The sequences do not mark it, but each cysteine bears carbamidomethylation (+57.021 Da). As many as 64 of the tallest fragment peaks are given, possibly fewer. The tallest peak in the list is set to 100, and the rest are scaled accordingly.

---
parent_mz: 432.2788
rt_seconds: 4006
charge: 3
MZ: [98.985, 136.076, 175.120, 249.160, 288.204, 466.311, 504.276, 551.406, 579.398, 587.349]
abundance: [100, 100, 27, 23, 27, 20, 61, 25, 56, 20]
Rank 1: IRPVLIVSELR
Confidence in the match: 0.99
Other possibilities: none in contention
Monoisotopic mass: 1293.8133 Da | Backbone bonds with an ion: 5 of 10 | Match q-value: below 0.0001 | Precursor neutral mass: 1293.815 Da | Stretches of unproven order: I1-V4, I6-V7, S8-E9
Peaks accounted for:
175.120	y1
288.204	y2
466.311	b4
504.276	y4
551.406	a5
579.398	b5

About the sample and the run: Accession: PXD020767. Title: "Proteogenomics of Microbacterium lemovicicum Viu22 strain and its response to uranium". The sample comes from Microbacterium sp. LEw-1055. Conditions of this sample: strain: Viu22. The digestion used trypsin. Recorded on Q Exactive HF.